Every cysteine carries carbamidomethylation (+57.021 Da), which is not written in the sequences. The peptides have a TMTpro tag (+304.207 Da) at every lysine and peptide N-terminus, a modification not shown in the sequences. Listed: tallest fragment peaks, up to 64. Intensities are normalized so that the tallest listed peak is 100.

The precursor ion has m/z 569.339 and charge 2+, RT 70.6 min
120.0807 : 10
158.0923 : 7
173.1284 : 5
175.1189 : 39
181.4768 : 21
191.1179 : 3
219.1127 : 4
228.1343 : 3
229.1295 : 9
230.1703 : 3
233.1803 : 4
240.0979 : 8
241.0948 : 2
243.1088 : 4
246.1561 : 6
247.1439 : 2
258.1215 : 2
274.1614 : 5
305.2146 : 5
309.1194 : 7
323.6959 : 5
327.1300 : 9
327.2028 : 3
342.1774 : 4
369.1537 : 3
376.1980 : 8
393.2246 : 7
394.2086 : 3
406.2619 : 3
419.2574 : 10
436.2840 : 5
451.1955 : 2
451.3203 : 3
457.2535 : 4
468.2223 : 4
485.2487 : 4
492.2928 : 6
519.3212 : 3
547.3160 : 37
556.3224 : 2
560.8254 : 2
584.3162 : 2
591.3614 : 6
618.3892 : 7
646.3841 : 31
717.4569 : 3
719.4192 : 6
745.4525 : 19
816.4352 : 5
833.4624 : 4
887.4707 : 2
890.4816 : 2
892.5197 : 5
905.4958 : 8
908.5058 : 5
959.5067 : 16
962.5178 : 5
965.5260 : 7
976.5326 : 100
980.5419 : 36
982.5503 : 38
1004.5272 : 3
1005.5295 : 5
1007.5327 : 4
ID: NQVVFAR
P(correct): 99%
Alternative assignments: -
Modifications: only the fixed ones
Intensity explained: 38%
Cleavages seen: 6 of 6
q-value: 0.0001
Order taken from the database: none
Interpreted peaks:
immonium F: 120.0807
y1-NH3+: 158.0923
y1+: 175.1189
y2-NH3+: 229.1295
y2+: 246.1561
cleaved tag: 305.2146
internal QVV: 327.2028
y3-NH3+: 376.1980
y3+: 393.2246
b1+: 419.2574
y4+: 492.2928
a2+: 519.3212
b2+: 547.3160
p-NH3++: 560.8254
y5+: 591.3614
a3+: 618.3892
b3+: 646.3841
a4+: 717.4569
y6+: 719.4192
b4+: 745.4525
b5+: 892.5197

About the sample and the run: Organisms in this study: Homo sapiens and Mus musculus. The sample: run type: fraction series; material: hippocampus; tmt channels: wild type and Crbn knockout mice (4 each); fraction: 14. For digestion, trypsin was used. The measurements used Orbitrap Eclipse as the mass spectrometer and HCD for fragmentation.